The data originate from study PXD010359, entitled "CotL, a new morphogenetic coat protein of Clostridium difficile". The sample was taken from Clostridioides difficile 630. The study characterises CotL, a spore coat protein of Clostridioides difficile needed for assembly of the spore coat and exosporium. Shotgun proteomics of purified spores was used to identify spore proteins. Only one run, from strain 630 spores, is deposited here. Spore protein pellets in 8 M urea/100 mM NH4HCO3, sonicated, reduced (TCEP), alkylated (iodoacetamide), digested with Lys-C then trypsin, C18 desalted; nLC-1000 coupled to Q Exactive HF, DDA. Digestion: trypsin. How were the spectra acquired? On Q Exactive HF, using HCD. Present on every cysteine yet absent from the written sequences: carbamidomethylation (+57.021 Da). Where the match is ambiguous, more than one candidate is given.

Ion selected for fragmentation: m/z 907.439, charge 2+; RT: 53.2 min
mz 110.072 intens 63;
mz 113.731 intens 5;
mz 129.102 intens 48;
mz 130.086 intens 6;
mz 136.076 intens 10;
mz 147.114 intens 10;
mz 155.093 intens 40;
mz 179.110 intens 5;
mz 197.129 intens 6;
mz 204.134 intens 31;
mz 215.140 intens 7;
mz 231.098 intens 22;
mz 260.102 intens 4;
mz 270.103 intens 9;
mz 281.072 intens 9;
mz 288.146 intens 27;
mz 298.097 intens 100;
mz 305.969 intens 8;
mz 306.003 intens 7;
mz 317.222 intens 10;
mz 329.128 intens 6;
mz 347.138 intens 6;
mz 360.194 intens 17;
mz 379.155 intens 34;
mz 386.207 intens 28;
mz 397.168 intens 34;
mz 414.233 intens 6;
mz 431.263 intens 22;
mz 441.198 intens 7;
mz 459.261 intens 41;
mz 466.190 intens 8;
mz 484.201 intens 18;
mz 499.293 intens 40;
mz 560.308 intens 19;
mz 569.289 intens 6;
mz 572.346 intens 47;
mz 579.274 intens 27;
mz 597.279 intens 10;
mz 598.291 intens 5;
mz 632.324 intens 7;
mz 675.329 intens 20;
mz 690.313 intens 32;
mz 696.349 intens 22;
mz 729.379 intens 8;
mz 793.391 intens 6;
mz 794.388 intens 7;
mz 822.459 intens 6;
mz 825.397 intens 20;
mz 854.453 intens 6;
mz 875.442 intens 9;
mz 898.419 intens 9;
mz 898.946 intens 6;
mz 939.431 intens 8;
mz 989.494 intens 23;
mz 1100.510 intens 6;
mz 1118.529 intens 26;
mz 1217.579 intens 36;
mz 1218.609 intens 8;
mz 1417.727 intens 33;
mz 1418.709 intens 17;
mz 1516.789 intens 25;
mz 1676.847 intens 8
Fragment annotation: immonium H 110.072, y1-18 129.102, y1-17 130.086, y1 147.114, y2 204.134, a2 270.103, b2 298.097, y3 317.222, int(CVS-18) 329.128, int(CVS) 347.138, b3-18 379.155, b3 397.168, y4-17 414.233, y4 431.263, b4-18 466.190, b4 484.201, y5 560.308, a5 569.289, b5-18 579.274, b5 597.279, y6 675.329, b6 696.349, b7 825.397, y8 875.442, precursor-18(2+) 898.419, b8 939.431, y9 989.494, y10-18 1100.510, y10 1118.529, y11 1217.579, y13 1417.727, y14 1516.789, y15 1676.847
Best match: HCVSIVENSIDENLGK, near certain, 99%
Formula: C75H124N22O28S | Monoisotopic mass: 1812.8676 Da | Intensity explained: 62% | Backbone bonds with an ion: 14 of 15 | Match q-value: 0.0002 | Precursor neutral mass: 1812.863 Da | Order not shown by the fragments: S9-I10